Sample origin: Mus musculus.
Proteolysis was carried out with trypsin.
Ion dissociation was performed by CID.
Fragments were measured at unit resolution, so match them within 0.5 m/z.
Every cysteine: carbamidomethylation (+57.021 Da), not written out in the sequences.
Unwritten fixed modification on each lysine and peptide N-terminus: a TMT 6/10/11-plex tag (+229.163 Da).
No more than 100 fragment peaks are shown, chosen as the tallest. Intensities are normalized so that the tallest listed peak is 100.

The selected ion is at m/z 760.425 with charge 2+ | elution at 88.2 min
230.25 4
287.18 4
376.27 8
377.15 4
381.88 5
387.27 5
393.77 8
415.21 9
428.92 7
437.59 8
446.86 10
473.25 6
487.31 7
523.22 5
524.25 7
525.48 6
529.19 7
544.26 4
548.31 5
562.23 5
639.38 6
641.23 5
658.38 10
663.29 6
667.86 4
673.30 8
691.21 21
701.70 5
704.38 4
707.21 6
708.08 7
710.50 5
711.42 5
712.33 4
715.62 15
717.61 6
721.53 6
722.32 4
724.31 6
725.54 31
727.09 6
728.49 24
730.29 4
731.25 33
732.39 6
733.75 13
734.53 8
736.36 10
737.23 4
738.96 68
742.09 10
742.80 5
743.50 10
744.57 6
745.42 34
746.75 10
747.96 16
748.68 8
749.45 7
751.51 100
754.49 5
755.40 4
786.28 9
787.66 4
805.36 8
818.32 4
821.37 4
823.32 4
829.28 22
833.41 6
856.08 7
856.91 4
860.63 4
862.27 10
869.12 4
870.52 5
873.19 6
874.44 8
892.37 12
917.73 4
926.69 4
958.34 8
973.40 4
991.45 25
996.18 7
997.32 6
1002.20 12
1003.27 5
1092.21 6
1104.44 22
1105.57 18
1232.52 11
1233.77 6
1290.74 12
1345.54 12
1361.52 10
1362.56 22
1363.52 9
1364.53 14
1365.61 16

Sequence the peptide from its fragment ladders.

The precursor, m/z 760.425 with charge state 2+, has neutral mass 1518.835 Da.

y fragments, read from the C-terminus, starting with one water and one proton (19.018):
y? 529.19: +510.17 = residues left unassigned
y? 829.28: +300.09 = perhaps H + Y, or N + W (order unknown)
y? 958.34: +129.06 = E
Going from the last y ion to the whole peptide (MH+): 561.50 = residues left unassigned

b series, reading in from the N-terminus, initial value a proton (1.007):
b1 287.18: +286.17 = G with the terminal +229.16
b2 415.21: +128.03 = Q
b3 562.23: +147.02 = F
b4 691.21: +128.98 = E
b5 805.36: +114.15 = N
b6 892.37: +87.01 = S
b7 991.45: +99.08 = V
b8 1104.44: +112.99 = L/I
b9 1232.52: +128.08 = Q
b10 1345.54: +113.02 = L/I
Delta mass, final b ion to full peptide (MH+ minus water): 156.29 = R

The peptide in the match is GQFENSVLQLR, at 1518.836 Da by calculation. The masses do not tell L from I, so that choice is not read from the ladders.

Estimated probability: 99%
Fragment annotation: [(287.18, "b1"), (387.27, "a2"), (415.21, "b2"), (529.19, "y4"), (562.23, "b3"), (663.29, "a4"), (673.30, "b4-H2O"), (691.21, "b4"), (751.51, "prec-H2O++"), (805.36, "b5"), (829.28, "y7"), (874.44, "b6-H2O"), (892.37, "b6"), (958.34, "y8"), (973.40, "b7-H2O"), (991.45, "b7"), (1104.44, "b8"), (1232.52, "b9"), (1345.54, "b10")]